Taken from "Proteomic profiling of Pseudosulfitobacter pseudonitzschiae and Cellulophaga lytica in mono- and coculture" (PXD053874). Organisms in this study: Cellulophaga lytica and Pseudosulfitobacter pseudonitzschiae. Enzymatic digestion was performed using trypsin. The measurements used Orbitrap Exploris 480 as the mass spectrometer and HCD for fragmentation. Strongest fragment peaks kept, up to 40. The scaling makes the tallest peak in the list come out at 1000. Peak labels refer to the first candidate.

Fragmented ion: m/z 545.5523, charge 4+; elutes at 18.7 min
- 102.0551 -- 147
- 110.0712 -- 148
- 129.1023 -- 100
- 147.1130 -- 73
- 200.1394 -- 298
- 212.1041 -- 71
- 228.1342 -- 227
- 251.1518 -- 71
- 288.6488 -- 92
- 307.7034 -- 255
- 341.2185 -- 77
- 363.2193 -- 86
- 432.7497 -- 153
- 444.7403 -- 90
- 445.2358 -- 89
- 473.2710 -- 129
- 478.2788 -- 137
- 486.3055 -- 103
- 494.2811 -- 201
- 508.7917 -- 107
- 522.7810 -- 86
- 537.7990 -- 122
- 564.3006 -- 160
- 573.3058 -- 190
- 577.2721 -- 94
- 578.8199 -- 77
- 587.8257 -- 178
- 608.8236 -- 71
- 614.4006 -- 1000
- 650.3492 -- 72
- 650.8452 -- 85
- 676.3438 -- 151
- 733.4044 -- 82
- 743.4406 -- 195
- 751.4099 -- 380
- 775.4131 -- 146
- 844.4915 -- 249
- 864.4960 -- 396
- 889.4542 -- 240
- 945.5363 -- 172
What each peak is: 102.0551 E immonium, 110.0712 H immonium, 129.1023 y1-H2O, 147.1130 y1, 200.1394 y3-NH3++, 288.6488 b6-H2O++, 307.7034 y5++, 363.2193 y6-H2O++, 444.7403 b9-H2O++, 445.2358 b9-NH3++, 473.2710 y8++, 508.7917 y9++, 522.7810 b11-H2O++, 573.3058 b12-H2O++, 577.2721 b6-NH3, 578.8199 y11-H2O++, 587.8257 y11++, 608.8236 b13-H2O++, 614.4006 y5, 676.3438 b7-NH3, 743.4406 y6, 775.4131 b8-NH3, 844.4915 y7, 889.4542 b9-NH3, 945.5363 y8
Peptide candidates:
- QGATVHVVNVGTATTEPTIRK (fairly confident, 90%)
Mods: none; Calculated monoisotopic mass: 2178.1757 Da; Error: +2.0 ppm; Matched intensity: 66%; Cleavages seen: 7 of 20; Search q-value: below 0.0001; Organism: Cellulophaga lytica; Residues the ladder does not order: Q1-V10, G11-T12, P17-R20
Looks chimeric with: NILHPLQEK (2+), giving 228.1342 b2, 341.2185 b3, 478.2788 b4, 751.4099 y6, 864.4960 y7